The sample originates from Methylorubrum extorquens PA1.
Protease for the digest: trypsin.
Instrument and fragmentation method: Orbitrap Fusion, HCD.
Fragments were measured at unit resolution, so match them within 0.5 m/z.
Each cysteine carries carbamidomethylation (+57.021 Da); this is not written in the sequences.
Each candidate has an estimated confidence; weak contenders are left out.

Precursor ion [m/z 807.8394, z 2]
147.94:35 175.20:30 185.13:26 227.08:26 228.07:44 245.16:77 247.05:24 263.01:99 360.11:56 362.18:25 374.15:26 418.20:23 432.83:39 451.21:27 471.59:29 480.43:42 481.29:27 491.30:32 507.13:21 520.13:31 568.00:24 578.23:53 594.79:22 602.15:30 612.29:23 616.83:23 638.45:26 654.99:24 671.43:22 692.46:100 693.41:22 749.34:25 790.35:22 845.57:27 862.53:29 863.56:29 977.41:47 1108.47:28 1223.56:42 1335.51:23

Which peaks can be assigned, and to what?
y1 +E 147.94
y2 +D 263.01
y4 +DE 507.13
b2 +IN 228.07
b6 578.23
b7 +N 692.46
b8 +G 749.34
b9 +L 862.53
b10 +D 977.41
b11 +M 1108.47
b12 +D 1223.56
b12++ 612.29
y3-H2O 374.15
b13-NH3 1335.51
a5 451.21
b7 isotope 693.41

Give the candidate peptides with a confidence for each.
1. INGGHVNGLDMDEDE, probability 0.99

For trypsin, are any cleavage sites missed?
None were missed.

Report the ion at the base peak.
The signal at m/z 692.46 is annotated b7: the first 7 residues (INGGHVN), charge 1+.

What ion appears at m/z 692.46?
The signal at m/z 692.46 is annotated b7: the first 7 residues (INGGHVN), charge 1+.

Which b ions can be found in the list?
b2, b6, b7, b8, b9, b10, b11 and b12.